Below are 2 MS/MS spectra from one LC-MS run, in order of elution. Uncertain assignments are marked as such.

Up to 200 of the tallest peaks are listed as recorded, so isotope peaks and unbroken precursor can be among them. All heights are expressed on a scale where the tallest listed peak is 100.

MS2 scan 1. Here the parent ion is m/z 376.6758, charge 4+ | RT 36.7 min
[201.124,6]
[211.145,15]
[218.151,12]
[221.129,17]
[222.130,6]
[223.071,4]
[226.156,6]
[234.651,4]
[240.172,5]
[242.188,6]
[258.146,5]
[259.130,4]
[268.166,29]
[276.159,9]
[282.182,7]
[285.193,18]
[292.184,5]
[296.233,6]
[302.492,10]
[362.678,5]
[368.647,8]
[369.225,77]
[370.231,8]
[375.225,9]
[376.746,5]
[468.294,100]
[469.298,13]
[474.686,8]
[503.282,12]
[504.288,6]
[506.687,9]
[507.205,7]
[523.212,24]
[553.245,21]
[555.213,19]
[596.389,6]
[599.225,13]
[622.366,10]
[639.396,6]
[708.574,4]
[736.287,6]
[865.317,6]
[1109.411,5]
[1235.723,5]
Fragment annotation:
m/z 282.182: b3
m/z 368.647: y5(2+)
m/z 474.686: y7-64(2+)
m/z 506.687: y7(2+)
m/z 523.212: y8-64(2+)
m/z 555.213: y8(2+)
m/z 599.225: y4
m/z 736.287: y5
m/z 1109.411: y8
What it could be: {"APLIPM(+15.99)EHC(+119.00)TTR": "35%"}
Precursor neutral mass: 1502.674 Da

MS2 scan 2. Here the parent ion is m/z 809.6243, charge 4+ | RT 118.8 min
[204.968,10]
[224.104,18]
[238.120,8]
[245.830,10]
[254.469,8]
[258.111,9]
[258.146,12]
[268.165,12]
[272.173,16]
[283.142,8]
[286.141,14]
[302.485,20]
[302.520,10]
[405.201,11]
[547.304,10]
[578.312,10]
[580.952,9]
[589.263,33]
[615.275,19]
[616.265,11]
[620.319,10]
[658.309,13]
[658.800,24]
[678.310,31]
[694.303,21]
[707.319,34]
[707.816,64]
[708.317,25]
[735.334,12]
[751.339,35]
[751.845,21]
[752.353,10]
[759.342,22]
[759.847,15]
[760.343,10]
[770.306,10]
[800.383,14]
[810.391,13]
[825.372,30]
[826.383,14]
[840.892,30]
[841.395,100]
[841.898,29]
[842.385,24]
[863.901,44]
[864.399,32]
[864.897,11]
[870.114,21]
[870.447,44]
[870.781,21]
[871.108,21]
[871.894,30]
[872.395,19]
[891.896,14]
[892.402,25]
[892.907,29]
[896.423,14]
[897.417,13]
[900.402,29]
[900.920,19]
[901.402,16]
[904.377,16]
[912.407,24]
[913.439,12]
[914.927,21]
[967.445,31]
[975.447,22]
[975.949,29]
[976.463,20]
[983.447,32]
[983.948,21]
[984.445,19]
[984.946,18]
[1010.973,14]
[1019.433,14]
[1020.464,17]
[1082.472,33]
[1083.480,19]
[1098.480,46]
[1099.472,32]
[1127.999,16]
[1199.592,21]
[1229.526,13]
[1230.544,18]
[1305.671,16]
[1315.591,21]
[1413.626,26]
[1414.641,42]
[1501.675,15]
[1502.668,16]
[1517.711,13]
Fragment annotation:
m/z 258.146: y2-18
m/z 283.142: internal QGP
m/z 286.141: internal AVD
m/z 405.201: y3
m/z 658.309: b11(2+)
m/z 678.310: y5
m/z 751.339: b12(2+)
m/z 751.845: b12(2+) 13C
m/z 825.372: y6
m/z 826.383: y6 13C
m/z 871.894: b14(2+)
m/z 872.395: b14(2+) 13C
m/z 891.896: b15-17(2+)
m/z 892.402: b15-17(2+) 13C
m/z 892.907: b15-17(2+) 13C2
m/z 896.423: y7
m/z 900.402: b15(2+)
m/z 967.445: y8
m/z 983.447: b17-18(2+)
m/z 983.948: b17-18(2+) 13C
m/z 984.445: b17-18(2+) 13C2
m/z 984.946: b17-18(2+) 13C3
m/z 1019.433: b18-17(2+)
m/z 1082.472: y9
m/z 1083.480: y9 13C
m/z 1315.591: b11
m/z 1501.675: b12
m/z 1502.668: b12 13C
What it could be: {"DGWHSWPIAHQWP(+15.99)QGPSAVDAAFSWEEK": "15%", "DGWHSWPIAHQWPQGPSAVDAAFSW(+15.99)EEK": "10%", "DGWHSWPIAHQWPQGP(+15.99)SAVDAAFSWEEK": "10%"}
The fragments leave the site open.
Precursor neutral mass: 3234.468 Da

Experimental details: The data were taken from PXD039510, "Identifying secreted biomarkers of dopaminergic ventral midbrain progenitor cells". Sample source (organism): Homo sapiens. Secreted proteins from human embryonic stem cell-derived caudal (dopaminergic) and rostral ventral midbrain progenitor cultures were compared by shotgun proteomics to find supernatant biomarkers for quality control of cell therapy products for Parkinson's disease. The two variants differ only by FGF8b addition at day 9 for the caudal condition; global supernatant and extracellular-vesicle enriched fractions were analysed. Conditions of this sample: method: label-free LC-MS/MS, Q Exactive HF-X. Proteolysis was carried out with trypsin. Fragmentation was carried out by HCD.